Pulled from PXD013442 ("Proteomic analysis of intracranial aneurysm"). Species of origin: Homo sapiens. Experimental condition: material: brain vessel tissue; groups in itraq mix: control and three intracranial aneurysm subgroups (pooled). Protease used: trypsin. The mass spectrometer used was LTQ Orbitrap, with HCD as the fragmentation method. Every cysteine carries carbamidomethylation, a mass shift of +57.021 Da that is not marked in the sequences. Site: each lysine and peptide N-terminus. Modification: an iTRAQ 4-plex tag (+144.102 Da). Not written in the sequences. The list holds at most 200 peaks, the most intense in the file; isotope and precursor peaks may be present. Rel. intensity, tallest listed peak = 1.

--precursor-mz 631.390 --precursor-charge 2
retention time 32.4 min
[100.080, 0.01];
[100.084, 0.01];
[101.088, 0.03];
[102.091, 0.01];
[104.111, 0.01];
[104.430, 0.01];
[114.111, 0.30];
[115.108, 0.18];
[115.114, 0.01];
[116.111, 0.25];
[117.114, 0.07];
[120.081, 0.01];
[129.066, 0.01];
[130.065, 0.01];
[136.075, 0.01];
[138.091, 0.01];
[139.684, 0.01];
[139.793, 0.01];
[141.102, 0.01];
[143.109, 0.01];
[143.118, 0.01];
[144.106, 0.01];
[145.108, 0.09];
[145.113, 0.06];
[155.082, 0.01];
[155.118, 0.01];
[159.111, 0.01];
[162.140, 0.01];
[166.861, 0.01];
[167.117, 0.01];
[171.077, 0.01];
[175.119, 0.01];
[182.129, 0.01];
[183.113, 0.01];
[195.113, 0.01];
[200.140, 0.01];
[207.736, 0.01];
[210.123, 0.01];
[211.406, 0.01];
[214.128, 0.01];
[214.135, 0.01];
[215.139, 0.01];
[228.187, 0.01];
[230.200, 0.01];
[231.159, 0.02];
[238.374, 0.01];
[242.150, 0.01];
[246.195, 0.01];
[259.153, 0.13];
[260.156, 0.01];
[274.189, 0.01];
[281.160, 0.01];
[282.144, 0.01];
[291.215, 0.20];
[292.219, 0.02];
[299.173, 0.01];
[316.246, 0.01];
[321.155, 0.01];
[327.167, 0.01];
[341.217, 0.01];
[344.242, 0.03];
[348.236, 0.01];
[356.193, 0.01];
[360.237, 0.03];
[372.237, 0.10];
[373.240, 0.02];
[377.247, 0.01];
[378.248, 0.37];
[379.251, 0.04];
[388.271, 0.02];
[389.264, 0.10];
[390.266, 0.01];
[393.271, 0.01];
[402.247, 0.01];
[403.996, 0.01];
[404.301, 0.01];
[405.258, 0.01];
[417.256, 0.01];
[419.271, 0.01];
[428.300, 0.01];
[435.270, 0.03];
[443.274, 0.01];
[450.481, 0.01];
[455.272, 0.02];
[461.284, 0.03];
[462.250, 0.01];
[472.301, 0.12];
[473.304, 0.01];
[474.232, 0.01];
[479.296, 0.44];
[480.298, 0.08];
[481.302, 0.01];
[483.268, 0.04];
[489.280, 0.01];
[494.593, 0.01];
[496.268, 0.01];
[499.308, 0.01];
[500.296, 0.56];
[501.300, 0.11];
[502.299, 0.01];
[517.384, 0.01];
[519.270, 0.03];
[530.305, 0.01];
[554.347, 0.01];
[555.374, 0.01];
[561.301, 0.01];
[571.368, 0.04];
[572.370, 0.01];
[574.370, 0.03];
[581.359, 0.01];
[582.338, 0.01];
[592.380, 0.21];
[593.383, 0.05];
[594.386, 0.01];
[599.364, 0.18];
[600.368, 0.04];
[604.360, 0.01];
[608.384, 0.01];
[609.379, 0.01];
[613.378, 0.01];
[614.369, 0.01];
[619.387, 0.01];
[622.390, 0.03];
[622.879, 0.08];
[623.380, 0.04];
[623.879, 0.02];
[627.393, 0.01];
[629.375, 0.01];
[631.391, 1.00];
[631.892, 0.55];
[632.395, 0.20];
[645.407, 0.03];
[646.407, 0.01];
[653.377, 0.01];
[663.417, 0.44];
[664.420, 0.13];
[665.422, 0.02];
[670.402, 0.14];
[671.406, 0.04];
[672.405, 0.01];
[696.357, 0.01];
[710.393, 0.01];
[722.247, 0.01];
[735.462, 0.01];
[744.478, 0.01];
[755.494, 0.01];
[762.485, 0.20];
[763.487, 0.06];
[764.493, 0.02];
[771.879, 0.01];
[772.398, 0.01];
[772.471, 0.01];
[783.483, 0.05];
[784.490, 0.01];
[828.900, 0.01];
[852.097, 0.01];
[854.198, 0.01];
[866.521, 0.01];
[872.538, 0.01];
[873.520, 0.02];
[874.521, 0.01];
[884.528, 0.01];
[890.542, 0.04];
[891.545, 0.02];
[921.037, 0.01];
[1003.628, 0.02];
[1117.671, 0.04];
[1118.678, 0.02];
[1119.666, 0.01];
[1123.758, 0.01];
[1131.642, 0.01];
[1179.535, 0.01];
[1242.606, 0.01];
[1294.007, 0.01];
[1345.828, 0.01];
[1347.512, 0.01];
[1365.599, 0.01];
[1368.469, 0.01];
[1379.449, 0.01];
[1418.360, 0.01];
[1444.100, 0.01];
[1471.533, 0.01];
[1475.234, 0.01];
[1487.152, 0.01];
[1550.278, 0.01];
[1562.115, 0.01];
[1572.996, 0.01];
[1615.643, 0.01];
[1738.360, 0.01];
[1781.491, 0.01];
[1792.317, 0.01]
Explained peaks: 114.111: reporter ion | 115.108: reporter ion | 115.114: reporter ion | 116.111: reporter ion | 117.114: reporter ion | 215.139: int LT | 231.159: a1 | 242.150: int LQ | 259.153: b1 | 260.156: b1 isotope | 274.189: y1-NH3 | 291.215: y1 | 292.219: y1 isotope | 299.173: int QVA | 341.217: int LQV | 344.242: a2 | 360.237: y2-H2O | 372.237: b2 | 373.240: b2 isotope | 378.248: y2 | 379.251: y2 isotope | 461.284: y3-H2O | 472.301: a3 | 473.304: a3 isotope | 479.296: y3 | 480.298: y3 isotope | 481.302: y3 2nd isotope | 483.268: b3-NH3 | 500.296: b3 | 501.300: b3 isotope | 502.299: b3 2nd isotope | 571.368: a4 | 572.370: a4 isotope | 574.370: y4-H2O | 581.359: b4-H2O | 582.338: b4-NH3 | 592.380: y4 | 593.383: y4 isotope | 594.386: y4 2nd isotope | 599.364: b4 | 600.368: b4 isotope | 622.390: parent-H2O++ | 622.879: parent-NH3++ | 623.380: parent-NH3++ isotope | 623.879: parent-NH3++ 2nd isotope | 631.391: parent++ | 631.892: parent++ isotope | 632.395: parent++ 2nd isotope | 645.407: y5-H2O | 646.407: y5-H2O isotope | 653.377: b5-NH3 | 663.417: y5 | 664.420: y5 isotope | 665.422: y5 2nd isotope | 670.402: b5 | 671.406: b5 isotope | 672.405: b5 2nd isotope | 744.478: y6-H2O | 755.494: a6 | 762.485: y6 | 763.487: y6 isotope | 764.493: y6 2nd isotope | 783.483: b6 | 784.490: b6 isotope | 866.521: b7-H2O | 872.538: y7-H2O | 873.520: y7-NH3 | 874.521: y7-NH3 isotope | 884.528: b7 | 890.542: y7 | 891.545: y7 isotope | 1003.628: y8
First choice: NLQVALTSK (firm, 99%)
PTMs: only the fixed ones
Formula: C50[13C]6H100N14[15N]2O16
Theoretical neutral mass: 1260.7645 Da
Bonds covered: 8 of 8
Species: Homo sapiens
Order not shown by the fragments: none